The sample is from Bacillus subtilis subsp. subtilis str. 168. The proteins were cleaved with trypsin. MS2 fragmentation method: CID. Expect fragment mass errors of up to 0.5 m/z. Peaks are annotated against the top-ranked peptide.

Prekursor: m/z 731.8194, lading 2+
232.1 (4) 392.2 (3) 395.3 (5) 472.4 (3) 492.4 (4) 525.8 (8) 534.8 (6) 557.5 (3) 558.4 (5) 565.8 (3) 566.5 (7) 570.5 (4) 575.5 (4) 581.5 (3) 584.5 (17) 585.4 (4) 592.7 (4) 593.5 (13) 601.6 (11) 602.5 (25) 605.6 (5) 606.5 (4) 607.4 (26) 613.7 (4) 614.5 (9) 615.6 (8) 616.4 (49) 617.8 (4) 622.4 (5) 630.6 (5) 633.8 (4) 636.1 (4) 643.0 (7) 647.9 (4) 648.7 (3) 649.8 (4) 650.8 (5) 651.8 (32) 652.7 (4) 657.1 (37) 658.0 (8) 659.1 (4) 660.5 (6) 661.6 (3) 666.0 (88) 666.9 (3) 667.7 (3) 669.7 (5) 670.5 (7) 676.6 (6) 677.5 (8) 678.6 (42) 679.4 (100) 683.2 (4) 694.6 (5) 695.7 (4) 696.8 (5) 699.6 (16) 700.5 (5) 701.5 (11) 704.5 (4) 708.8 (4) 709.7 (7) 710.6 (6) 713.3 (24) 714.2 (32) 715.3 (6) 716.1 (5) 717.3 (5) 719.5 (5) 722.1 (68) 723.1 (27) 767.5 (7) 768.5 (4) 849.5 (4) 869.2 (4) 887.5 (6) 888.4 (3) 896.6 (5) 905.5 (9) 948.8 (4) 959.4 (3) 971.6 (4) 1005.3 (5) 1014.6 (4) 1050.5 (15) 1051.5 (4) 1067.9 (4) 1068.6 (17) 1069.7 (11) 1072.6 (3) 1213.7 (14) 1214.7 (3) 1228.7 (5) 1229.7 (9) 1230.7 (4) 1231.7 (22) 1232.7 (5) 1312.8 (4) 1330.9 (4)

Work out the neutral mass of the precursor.
First m/z − 1.00728, then × 2: 1461.624 Da.

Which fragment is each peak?
m/z 395.3: y(3)
m/z 558.4: y(4)
m/z 849.5: y(7)
m/z 614.5: b(5)
m/z 701.5: b(6)
m/z 905.5: b(8)
m/z 1068.6: b(9)
m/z 1231.7: b(10)
m/z 616.4: b(10)++
m/z 666.0: b(11)++
m/z 887.5: b(8)-H2O
m/z 1050.5: b(9)-H2O
m/z 1213.7: b(10)-H2O
m/z 607.4: b(10)-H2O++
m/z 1312.8: b(11)-H2O
m/z 657.1: b(11)-H2O++
m/z 888.4: b(8)-H2O iso1
m/z 1069.7: b(9) iso1
m/z 1232.7: b(10) iso1

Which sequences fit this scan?
EEAQRSGM(ox)YYVN
Est. probability: 0.99
Alternatives: n/a

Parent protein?
Small ribosomal subunit protein uS2 (rpsB, P21464), residues 82 to 93.

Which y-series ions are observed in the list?
y3, y4 and y7.

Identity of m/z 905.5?
The annotation at m/z 905.5 is b(8), which stands for the first 8 residues (EEAQRSGM), charge 1+.

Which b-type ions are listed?
b5, b6, b8, b9, b10 and b11.